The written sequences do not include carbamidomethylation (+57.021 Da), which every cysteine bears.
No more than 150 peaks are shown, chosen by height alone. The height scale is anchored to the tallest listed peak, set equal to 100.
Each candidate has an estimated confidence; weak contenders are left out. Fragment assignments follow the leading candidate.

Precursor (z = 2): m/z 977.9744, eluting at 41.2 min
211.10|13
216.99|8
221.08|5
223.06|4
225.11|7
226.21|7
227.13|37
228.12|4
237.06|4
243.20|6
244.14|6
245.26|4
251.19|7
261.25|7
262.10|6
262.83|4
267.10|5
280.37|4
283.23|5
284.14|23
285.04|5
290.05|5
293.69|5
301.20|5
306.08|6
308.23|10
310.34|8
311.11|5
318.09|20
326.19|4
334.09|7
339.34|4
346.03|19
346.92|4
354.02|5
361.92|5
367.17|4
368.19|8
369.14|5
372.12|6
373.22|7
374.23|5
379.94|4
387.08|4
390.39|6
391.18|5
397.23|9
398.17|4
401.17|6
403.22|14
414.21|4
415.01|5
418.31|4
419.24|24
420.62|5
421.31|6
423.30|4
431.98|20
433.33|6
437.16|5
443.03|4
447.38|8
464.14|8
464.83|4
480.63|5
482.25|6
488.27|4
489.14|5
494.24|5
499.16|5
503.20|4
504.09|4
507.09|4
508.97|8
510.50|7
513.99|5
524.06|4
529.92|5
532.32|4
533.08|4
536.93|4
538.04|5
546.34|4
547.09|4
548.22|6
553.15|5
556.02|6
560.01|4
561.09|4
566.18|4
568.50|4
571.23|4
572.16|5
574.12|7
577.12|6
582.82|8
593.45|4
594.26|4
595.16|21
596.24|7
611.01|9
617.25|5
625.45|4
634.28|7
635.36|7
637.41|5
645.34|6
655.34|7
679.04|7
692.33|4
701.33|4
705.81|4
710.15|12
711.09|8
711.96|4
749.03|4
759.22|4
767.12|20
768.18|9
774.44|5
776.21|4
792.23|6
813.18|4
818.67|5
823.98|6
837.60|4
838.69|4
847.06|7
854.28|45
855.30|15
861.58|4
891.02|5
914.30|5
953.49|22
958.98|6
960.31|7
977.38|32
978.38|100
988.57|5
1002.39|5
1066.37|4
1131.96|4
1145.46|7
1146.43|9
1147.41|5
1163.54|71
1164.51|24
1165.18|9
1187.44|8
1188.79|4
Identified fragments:
m/z 318.09: y3+
m/z 595.16: y5+
m/z 710.15: y6+
m/z 767.12: y7+
m/z 854.28: y8+
m/z 953.49: y9+
m/z 1066.37: y10+
m/z 1163.54: y11+
m/z 227.13: b2+
m/z 284.14: b3+
m/z 792.23: b7+
m/z 1002.39: b9+
m/z 1145.46: y11-H2O+
m/z 1146.43: y11-NH3+
m/z 645.34: b6-H2O+
m/z 596.24: y5+ iso1
m/z 768.18: y7+ iso1
m/z 855.30: y8+ iso1
m/z 1147.41: y11-NH3+ iso1
m/z 1164.51: y11+ iso1
Sequence: ILGYSEEPLVSGDYNGNK
Estimated probability: 0.99
Modified residues: none | Elemental formula: C86H131N21O31 | Precursor mass error: +1.2 ppm | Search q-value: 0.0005 | Observed mass: 1953.934 Da | Termini: one end was not made by the enzyme | Order not shown by the fragments: Y4-E7, Y14-N15, G16-K18

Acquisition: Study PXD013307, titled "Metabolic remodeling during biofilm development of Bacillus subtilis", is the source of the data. The sample comes from Bacillus subtilis subsp. subtilis NCIB 3610 = ATCC 6051 = DSM 10. enzyme=trypsin. How were the ions fragmented? By HCD. Expect fragment mass errors of up to 0.5 m/z.